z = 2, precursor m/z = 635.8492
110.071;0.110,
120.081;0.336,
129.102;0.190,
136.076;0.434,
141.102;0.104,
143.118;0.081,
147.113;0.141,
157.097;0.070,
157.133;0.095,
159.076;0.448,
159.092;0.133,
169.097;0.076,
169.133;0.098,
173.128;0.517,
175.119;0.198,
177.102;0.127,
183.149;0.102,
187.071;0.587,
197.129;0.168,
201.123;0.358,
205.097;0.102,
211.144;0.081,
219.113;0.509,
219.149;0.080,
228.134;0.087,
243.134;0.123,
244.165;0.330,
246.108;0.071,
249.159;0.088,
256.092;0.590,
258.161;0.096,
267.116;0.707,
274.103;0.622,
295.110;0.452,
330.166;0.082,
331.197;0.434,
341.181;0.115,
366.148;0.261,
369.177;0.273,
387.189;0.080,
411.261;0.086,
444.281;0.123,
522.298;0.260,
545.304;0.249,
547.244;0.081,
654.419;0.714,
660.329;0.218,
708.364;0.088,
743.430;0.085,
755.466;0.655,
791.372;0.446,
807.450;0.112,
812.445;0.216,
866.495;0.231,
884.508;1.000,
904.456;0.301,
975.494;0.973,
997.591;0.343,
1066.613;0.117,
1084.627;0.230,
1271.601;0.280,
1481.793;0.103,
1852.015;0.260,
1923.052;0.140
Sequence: DASLETPILSPK (prob. 0.99)
PTMs: none
Monoisotopic mass: 1269.6816 Da
Precursor error: +1.7 ppm
Explained intensity: 51%
Bonds covered: 9 of 11
Measured neutral mass: 1269.684 Da
Order taken from the database: D1-A2, P7-I8
Peak identities: 129.102 = y1-H2O; 147.113 = y1; 159.076 = a2; 173.128 = int SL-CO; 183.149 = int PI-CO; 187.071 = b2; 201.123 = int SL; 211.144 = int PI; 243.134 = int LE; 244.165 = y2; 246.108 = a3; 256.092 = b3-H2O; 274.103 = b3; 330.166 = int SLE; 331.197 = y3; 369.177 = b4-H2O; 387.189 = b4; 411.261 = int PILS; 444.281 = y4; 654.419 = y6; 755.466 = y7; 866.495 = y8-H2O; 884.508 = y8; 997.591 = y9; 1066.613 = y10-H2O; 1084.627 = y10

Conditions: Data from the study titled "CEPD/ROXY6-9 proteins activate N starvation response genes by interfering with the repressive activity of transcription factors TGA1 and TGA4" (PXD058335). Species: Arabidopsis thaliana. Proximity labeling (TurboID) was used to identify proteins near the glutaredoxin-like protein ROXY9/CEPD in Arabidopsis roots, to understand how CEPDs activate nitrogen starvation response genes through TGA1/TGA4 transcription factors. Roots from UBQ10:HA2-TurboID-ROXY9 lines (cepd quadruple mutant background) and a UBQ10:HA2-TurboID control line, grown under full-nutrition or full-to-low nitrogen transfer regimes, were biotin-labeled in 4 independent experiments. Experimental condition: strain: Col-0; material: root; treatment: biotin 150 µM, 1 h; extract: streptavidin pull-down of biotinylated proteins. Digestion of the proteins employed trypsin. Measurements were performed with Q Exactive HF as the instrument. Peaks come from MaxQuant's processed lists, in which most multiply charged fragments are given as 1+.